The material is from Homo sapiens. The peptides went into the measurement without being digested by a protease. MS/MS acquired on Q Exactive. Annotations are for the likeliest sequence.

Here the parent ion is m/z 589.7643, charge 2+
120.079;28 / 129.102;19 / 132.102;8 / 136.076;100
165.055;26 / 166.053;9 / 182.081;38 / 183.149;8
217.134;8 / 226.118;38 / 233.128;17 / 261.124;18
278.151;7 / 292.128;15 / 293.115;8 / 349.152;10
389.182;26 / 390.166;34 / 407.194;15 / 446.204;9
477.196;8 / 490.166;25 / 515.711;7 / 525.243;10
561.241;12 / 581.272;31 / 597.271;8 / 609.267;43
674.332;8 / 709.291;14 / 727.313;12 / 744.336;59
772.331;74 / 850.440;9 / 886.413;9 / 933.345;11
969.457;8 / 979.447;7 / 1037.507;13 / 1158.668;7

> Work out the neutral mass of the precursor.
1177.514 Da, calculated as (m/z − 1.00728) × 2.

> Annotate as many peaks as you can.
y1 +Y (182.081), y3 +PQ (407.194), b2 +YP (261.124), b5 +YQG (609.267), b6 +Y (772.331), y2-H2O (292.128), y2-NH3 (293.115), y3-H2O (389.182), y3-NH3 (390.166), a2 (233.128), a5 (581.272), a6 (744.336), int PQ (226.118), int YQG (349.152), int PYQG (446.204), immonium Y (136.076)

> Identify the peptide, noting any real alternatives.
- YPYQGYPQY	99%

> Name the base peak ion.
What appears at m/z 136.076 is immonium Y, namely the immonium ion of tyrosine.

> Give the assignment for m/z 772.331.
You are looking at b6 at m/z 772.331, which corresponds to the first 6 residues (YPYQGY), charge 1+.